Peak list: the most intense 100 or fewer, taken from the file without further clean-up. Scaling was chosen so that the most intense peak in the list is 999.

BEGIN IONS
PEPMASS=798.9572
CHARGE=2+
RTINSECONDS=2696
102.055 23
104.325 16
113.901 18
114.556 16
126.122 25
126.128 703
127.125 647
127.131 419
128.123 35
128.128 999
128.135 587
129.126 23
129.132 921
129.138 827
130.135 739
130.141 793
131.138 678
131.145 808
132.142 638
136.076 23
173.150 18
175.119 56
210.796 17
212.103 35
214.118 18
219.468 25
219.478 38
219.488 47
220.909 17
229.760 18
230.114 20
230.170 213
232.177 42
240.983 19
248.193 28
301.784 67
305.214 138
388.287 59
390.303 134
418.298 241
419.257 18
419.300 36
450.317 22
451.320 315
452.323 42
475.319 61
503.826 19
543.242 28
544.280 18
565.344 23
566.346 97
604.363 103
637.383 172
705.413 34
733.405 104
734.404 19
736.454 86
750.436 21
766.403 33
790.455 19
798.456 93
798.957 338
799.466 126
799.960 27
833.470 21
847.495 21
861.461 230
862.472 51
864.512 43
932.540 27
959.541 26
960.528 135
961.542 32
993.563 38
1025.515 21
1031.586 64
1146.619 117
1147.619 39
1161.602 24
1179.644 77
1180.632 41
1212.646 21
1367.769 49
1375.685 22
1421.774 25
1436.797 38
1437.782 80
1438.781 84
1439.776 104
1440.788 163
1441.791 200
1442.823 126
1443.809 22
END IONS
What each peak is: 451.320 y_1, 566.346 y_2, 637.383 y_3, 736.454 y_4, 864.512 y_5, 993.563 y_6, 418.298 b_1, 475.319 b_2, 604.363 b_3, 733.405 b_4, 861.461 b_5, 960.528 b_6, 847.495 y_5-NH3, 1161.602 y_8-H2O, 390.303 a_1, 705.413 a_4, 833.470 a_5, 932.540 a_6, 798.957 precursor++, 102.055 E immonium, 305.214 tag ion, 126.122 reporter, 126.128 reporter, 127.125 reporter, 127.131 reporter, 128.123 reporter, 128.128 reporter, 128.135 reporter, 129.126 reporter, 129.132 reporter, 129.138 reporter, 130.135 reporter, 130.141 reporter, 131.138 reporter, 131.145 reporter, 132.142 reporter, 419.300 b_1 13C, 452.323 y_1 13C, 734.404 b_4 13C, 862.472 b_5 13C
Proposed sequence: [TMTpro]-IGEEQVADK[TMTpro] (secure)
Modifications: a TMTpro tag on the N-terminus and a TMTpro tag on K9; Monoisotopic mass: 1595.9016 Da; Bonds covered: 8 of 8; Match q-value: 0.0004; Order not fixed by the main ion series: none

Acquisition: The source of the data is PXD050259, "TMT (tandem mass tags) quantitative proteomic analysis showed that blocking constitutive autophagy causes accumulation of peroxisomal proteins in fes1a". The sample was prepared from Arabidopsis thaliana. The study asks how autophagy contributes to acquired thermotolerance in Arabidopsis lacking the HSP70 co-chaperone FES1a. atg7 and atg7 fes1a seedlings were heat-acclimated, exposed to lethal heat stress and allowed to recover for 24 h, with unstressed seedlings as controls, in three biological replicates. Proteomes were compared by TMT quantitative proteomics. Proteins were digested with trypsin. Spectra from Q Exactive HF, fragmentation method HCD.